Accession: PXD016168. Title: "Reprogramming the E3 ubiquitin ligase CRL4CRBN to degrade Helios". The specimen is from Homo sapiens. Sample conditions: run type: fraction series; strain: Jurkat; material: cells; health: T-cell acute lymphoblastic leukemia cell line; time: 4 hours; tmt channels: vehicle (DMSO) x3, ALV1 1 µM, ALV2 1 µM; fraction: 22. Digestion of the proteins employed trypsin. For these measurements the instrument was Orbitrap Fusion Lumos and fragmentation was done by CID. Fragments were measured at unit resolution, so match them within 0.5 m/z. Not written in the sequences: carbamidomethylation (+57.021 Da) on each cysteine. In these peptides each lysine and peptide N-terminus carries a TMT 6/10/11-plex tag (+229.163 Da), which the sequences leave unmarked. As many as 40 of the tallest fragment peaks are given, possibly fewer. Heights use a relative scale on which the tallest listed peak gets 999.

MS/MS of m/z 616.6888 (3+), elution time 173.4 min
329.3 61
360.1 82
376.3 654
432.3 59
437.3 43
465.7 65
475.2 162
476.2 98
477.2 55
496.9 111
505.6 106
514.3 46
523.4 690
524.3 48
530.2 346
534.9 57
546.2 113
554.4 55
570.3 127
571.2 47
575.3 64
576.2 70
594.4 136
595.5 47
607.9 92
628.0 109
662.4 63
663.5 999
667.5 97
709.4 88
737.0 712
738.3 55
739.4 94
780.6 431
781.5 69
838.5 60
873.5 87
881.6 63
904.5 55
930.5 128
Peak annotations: {"y1+": 376.3, "y2+": 523.4, "y3+": 594.4, "y4+": 709.4, "y5+": 838.5, "y7++": 534.9, "b3+": 554.4, "b4+": 667.5, "b5+": 780.6, "b6+": 881.6, "b7++": 505.6, "b8++": 570.3, "b9++": 628.0, "b10++": 663.5, "b11++": 737.0, "b6-H2O++": 432.3, "b7-H2O++": 496.9, "y2+ isotope": 524.3, "y3+ isotope": 595.5, "b5+ isotope": 781.5}
Best match: NPLLITEEDAFK
Probability correct: 0.99
Alternative assignments: none close
Formula: C79[13C]8H140N16[15N]2O25
Precursor error: -0.0 ppm
Explained intensity: 72%
Bonds covered: 9 of 11
Taxon: Homo sapiens
Order not shown by the fragments: N1-L3